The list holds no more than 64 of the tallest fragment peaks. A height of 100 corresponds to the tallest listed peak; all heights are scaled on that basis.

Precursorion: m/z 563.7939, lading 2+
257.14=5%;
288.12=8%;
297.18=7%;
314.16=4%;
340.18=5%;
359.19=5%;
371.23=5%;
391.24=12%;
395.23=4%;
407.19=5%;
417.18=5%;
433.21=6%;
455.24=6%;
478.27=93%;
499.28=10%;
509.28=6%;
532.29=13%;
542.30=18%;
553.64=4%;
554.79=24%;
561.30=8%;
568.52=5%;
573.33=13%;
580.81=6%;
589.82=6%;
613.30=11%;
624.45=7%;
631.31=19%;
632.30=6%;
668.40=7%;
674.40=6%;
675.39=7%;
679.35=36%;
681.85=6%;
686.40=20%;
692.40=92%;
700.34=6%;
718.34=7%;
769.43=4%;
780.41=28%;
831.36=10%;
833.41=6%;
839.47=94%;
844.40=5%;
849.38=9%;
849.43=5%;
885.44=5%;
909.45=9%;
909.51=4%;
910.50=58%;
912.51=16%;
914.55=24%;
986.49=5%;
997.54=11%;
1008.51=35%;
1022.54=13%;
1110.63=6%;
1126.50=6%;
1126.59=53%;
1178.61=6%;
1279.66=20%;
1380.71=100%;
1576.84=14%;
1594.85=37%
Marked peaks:
- b3, 288.12
- y3, 391.24
- b4-H2O, 417.18
- internal-K(hib)SM, 433.21
- y4, 478.27
- y8(2+), 499.28
- parent-H2O(2+), 554.79
- b5-H2O, 631.31
- b5-NH3, 632.30
- y5-H2O, 674.40
- y5, 692.40
- b6-H2O, 718.34
- y6, 839.47
- b7-H2O, 849.38
- y7, 910.50
- y8, 997.54
Top hit: ESAFK(hib)SMLK (90%)
Chemical formula: C50H83N11O16S; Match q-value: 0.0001; Protein's organism: Mus musculus; Residues the ladder does not order: M7-K9

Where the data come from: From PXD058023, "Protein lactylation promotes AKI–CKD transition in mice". Organism of origin: Mus musculus. Experimental condition: material: kidney. The peptides result from digestion with trypsin. Acquired on timsTOF Pro. The software merged each recognised isotope cluster into one peak at charge 1.